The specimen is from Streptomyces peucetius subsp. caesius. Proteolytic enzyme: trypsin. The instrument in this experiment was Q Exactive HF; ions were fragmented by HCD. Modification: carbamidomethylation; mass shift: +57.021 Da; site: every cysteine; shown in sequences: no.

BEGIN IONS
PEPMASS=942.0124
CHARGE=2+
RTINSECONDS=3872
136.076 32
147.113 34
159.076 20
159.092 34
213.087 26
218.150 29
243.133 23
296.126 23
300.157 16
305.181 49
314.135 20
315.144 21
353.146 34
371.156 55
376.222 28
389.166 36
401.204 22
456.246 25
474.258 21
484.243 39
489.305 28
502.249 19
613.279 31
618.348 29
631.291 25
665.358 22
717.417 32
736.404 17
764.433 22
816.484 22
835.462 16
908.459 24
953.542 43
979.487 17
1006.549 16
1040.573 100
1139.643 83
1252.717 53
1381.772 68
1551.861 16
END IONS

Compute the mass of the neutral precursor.
In daltons, 1882.010, from (m/z − 1.00728) × 2.

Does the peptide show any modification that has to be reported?
No modification to report.

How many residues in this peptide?
18 amino acid residues.

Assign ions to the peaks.
147.113 y1+ +K | 218.150 y2+ +A | 305.181 y3+ +S | 376.222 y4+ +A | 489.305 y5+ +L | 618.348 y6+ +E | 717.417 y7+ +V | 816.484 y8+ +V | 953.542 y9+ +H | 1040.573 y10+ +S | 1139.643 y11+ +V | 1252.717 y12+ +I | 1381.772 y13+ +E | 1551.861 y15+ +GI | 389.166 b4+ | 502.249 b5+ +I | 631.291 b6+ +E | 213.087 b2-H2O+ | 314.135 b3-H2O+ | 371.156 b4-H2O+ | 484.243 b5-H2O+ | 613.279 b6-H2O+ | 474.258 a5+ | 159.076 internal-TG | 243.133 internal-IE | 300.157 internal-GIE | 401.204 internal-TGIE

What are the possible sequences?
ETTGIEIVSHVVELASAK
Confidence: confident
Lower-ranked matches: -

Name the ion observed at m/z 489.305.
What appears at m/z 489.305 is y5+, namely the last 5 residues (LASAK), charge 1+.

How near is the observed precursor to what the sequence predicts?
Theoretical m/z = 942.0097, thus error = +2.9 ppm.

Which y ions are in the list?
y1, y2, y3, y4, y5, y6, y7, y8, y9, y10, y11, y12, y13 and y15.

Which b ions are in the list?
b4, b5 and b6.